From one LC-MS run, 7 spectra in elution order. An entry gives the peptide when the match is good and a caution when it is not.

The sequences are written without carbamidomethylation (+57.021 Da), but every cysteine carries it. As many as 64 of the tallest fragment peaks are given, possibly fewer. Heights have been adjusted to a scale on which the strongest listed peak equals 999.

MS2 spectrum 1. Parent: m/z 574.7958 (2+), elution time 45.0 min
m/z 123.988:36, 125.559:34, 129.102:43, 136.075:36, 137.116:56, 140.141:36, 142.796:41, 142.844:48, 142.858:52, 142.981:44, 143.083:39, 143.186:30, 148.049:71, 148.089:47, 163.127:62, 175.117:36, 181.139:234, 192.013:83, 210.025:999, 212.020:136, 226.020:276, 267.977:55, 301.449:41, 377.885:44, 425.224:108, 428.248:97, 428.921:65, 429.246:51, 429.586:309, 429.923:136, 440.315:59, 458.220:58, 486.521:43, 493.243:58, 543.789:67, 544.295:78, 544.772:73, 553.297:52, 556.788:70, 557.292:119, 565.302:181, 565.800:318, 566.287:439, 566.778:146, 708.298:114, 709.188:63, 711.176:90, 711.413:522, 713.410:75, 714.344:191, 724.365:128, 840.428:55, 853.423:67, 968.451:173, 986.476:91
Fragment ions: 163.127 = y1-H2O, 181.139 = y1, 425.224 = b3, 566.287 = precursor-NH3^2, 724.365 = y7, 853.423 = b8, 968.451 = b9
Top hit: R[Label:13C(6)]FDAQTGADR[Label:13C(6)]
Estimated confidence: about even, 50%

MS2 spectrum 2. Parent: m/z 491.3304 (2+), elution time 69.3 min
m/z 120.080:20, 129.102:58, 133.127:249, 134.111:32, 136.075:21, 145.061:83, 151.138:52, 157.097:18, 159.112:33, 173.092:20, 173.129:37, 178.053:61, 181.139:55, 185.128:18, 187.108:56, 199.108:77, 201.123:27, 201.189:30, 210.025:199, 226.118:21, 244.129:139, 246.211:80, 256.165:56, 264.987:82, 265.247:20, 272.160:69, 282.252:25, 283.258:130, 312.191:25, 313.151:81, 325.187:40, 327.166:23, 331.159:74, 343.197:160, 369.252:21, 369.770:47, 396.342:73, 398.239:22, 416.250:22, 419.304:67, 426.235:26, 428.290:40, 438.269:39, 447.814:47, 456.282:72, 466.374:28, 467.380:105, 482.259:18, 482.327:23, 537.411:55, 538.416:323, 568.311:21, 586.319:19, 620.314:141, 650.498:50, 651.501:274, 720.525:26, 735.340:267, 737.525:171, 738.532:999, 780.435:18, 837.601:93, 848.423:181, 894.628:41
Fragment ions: 129.102 = GV-CO internal, 133.127 = y1-H2O, 134.111 = y1-NH3, 145.061 = b2, 151.138 = y1, 157.097 = GV internal, 159.112 = VS-CO internal, 173.129 = SL-CO internal, 185.128 = LA internal, 187.108 = VS internal, 201.123 = SL internal, 226.118 = b3-H2O, 244.129 = b3, 246.211 = LK[Label:2H(4)] internal, 256.165 = LAA internal, 265.247 = y2-H2O, 272.160 = SLA internal, 283.258 = y2, 313.151 = b4-H2O, 331.159 = b4, 343.197 = SLAA internal, 369.252 = LAAL internal, 369.770 = y7^2, 396.342 = y3, 419.304 = y8^2, 426.235 = b5-H2O, 447.814 = y9^2, 467.380 = y4, 482.327 = precursor-H2O^2, 538.416 = y5, 568.311 = b7-H2O, 586.319 = b7, 651.501 = y6, 720.525 = y7-H2O, 738.532 = y7, 837.601 = y8, 894.628 = y9
Top hit: SGVSLAALK[Label:2H(4)]K[Label:2H(4)]
Estimated confidence: almost certain, 99%

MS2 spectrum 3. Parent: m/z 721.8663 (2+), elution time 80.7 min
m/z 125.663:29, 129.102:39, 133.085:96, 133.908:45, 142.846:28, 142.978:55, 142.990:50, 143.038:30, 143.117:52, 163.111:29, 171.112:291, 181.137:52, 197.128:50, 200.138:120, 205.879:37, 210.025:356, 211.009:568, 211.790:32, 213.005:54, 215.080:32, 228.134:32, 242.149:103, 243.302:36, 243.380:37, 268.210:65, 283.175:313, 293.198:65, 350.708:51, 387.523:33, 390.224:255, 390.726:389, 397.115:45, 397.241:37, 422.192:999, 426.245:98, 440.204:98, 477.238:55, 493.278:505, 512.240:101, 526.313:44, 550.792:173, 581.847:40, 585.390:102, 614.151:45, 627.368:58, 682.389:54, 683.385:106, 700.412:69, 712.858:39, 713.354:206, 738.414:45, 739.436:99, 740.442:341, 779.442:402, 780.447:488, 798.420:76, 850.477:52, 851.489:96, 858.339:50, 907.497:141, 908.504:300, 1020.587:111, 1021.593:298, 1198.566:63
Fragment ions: 181.137 = y1, 200.138 = a2, 228.134 = b2, 493.278 = y8^2, 550.792 = y9^2, 585.390 = y4, 683.385 = y5-NH3, 700.412 = y5, 712.858 = precursor-H2O^2, 713.354 = precursor-NH3^2, 798.420 = y6-NH3, 858.339 = b8, 1198.566 = y10-NH3
Top hit: NLDDGIDDER[Label:13C(6)]LR[Label:13C(6)]
Estimated confidence: almost certain, 99%

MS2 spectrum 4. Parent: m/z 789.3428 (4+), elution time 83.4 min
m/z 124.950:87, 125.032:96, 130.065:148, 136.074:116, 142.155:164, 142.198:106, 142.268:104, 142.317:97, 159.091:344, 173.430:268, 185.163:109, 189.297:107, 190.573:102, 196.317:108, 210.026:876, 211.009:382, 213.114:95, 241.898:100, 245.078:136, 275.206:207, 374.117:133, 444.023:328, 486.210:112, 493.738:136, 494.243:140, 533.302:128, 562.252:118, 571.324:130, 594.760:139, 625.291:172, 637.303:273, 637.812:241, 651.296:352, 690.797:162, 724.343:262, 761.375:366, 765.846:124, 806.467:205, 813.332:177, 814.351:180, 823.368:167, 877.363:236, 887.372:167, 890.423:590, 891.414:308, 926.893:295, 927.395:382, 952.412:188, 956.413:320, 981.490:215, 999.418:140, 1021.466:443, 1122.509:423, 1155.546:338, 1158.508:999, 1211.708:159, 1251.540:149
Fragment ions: 136.074 = Imm-Y, 159.091 = Imm-W, 275.206 = y2, 374.117 = EDE internal, 533.302 = y4, 594.760 = b10^2, 651.296 = b11^2, 690.797 = y11^2, 761.375 = y6, 814.351 = b6-NH3, 877.363 = y14^2, 887.372 = b15^2, 890.423 = y7, 926.893 = y15^2, 927.395 = y15^2 M+1, 999.418 = b8-NH3, 1021.466 = y8, 1122.509 = y9, 1251.540 = y10
Top hit: WTHDKYQGDGIVEDEEETMENNEEKK via the M+1 peak
Estimated confidence: more likely than not, 65%
Could also be: WTHDKYQ[Deamidated]GDGIVEDEEETMENNEEKK - less likely, 15%
A deamidated peptide is hard to tell from a heavier isotope of the unmodified one.

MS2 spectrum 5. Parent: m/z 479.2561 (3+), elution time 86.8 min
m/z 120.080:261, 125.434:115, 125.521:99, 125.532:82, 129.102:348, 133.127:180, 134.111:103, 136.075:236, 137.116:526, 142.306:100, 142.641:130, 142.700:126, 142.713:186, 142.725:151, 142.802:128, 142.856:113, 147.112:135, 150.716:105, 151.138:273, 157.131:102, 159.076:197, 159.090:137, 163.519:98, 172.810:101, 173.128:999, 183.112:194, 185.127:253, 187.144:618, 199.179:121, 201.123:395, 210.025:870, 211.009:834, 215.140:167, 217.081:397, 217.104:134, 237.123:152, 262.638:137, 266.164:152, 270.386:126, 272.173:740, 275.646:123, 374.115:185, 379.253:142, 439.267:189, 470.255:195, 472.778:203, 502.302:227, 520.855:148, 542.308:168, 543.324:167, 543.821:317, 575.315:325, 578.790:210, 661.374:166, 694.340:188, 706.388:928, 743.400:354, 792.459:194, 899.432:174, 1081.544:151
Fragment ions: 133.127 = y1-H2O, 134.111 = y1-NH3, 136.075 = Imm-Y, 151.138 = y1, 159.076 = b2, 266.164 = y2, 379.253 = y3, 542.308 = y4, 575.315 = y9^2, 792.459 = y6
Top hit: TGQPM[Oxidation]IHIYLDK[Label:2H(4)]
Estimated confidence: highly likely, 85%

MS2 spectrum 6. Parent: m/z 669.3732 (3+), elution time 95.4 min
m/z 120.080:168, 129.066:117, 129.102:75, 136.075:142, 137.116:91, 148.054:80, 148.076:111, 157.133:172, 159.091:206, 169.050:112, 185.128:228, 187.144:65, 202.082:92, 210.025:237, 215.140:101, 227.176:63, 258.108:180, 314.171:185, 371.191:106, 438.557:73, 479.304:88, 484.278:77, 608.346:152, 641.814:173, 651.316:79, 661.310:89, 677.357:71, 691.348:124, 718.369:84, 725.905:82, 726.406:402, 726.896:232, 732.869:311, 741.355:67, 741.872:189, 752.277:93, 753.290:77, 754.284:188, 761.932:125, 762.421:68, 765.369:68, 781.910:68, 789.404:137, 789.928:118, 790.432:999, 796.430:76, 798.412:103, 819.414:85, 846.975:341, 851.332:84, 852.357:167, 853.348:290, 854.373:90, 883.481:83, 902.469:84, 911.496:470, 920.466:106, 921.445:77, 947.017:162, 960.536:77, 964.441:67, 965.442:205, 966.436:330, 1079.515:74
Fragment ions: 157.133 = a2, 185.128 = b2, 314.171 = b3, 371.191 = AEIG internal, 484.278 = b5, 726.406 = y12^2, 761.932 = y13^2, 781.910 = y14-NH3^2, 790.432 = y14^2, 846.975 = y15^2, 911.496 = y16^2, 947.017 = y17^2
Top hit: LAEIGAPIQGNR[Label:13C(6)]EELVER[Label:13C(6)]
Estimated confidence: highly likely, 90%

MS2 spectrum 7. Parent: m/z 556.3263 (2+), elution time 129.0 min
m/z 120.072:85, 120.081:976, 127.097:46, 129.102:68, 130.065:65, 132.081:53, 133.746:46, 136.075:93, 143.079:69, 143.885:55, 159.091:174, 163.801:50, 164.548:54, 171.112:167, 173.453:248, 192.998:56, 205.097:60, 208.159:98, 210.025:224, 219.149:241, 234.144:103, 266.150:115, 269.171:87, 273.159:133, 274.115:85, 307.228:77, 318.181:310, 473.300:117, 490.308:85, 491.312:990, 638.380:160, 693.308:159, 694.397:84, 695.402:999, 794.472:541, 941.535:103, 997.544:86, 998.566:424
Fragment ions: 120.081 = Imm-F, 171.112 = b2, 205.097 = GF internal, 208.159 = y2, 307.228 = y3, 318.181 = b3, 473.300 = y5-H2O, 491.312 = y5, 638.380 = y6, 695.402 = y7, 794.472 = y8, 941.535 = y9, 998.566 = y10
Top hit: IGFVGFPSVGK[Label:2H(4)]
Estimated confidence: almost certain, 99%

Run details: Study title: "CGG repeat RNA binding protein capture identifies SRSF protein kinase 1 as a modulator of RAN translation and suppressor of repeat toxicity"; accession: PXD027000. Species sampled: Homo sapiens. The study captures proteins bound to CGG repeat RNA inside cells to find regulators of repeat-associated non-AUG (RAN) translation in FXTAS. HEK293T cells were SILAC-labelled, with light cells expressing a PP7-tagged AUG-nLuc control RNA, medium cells a CGG100 repeat RNA and heavy cells a GGGGCC70 repeat RNA. Tagged RNAs were pulled down via FLAG-tagged PP7 coat protein under basal conditions or after thapsigargin-induced stress, in two independent experiments. Triplex SILAC HEK293T, PP7-tagged RNA baits captured with PCP-3xFLAG on M2 FLAG beads; on-bead DTT reduction and trypsin digestion; 50 cm PepMap C18 nano-LC, 180 min gradient; Orbitrap Fusion. Recorded for this sample: strain: HEK293T; material: cells; extract: FLAG pull-down of PP7-tagged RNA. Proteins were subjected to digestion with trypsin. MS instrument: Orbitrap Fusion | fragmentation: HCD.